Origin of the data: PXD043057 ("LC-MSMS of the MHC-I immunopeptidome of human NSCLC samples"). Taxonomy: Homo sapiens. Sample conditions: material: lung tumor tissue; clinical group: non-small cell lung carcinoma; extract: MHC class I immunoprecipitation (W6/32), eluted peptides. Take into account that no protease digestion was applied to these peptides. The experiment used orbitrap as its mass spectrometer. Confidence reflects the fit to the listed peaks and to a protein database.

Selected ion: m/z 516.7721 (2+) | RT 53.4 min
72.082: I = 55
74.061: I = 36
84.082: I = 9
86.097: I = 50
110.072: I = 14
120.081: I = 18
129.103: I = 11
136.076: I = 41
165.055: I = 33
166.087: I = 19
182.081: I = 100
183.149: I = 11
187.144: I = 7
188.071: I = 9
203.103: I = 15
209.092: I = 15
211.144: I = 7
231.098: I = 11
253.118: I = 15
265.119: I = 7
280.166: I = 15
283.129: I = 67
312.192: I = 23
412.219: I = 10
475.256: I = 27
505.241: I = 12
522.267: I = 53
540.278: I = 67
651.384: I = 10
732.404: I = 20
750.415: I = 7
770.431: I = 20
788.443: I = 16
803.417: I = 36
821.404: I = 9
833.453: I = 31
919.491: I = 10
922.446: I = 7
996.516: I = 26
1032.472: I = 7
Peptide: QPVSQPLTY 0.99
Modified residues: none
Theoretical neutral mass: 1031.5288 Da
Error: +0.9 ppm
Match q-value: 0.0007
From protein: Epidermal growth factor receptor kinase substrate 8-like protein 2 (EPS8L2, Q9H6S3)
Protein positions: 618-626
Taxon: Homo sapiens
Observed mass: 1031.530 Da
Annotation: 182.081 y1, 283.129 y2, 412.219 b4, 540.278 b5, 750.415 b7, 265.119 y2-H2O, 475.256 y4-H2O, 209.092 b2-NH3, 522.267 b5-H2O, 732.404 b7-H2O, 833.453 b8-H2O, 183.149 internal PL-CO, 211.144 internal PL, 312.192 internal PLT, 72.082 imm(V), 74.061 imm(T), 86.097 imm(L/I), 136.076 imm(Y)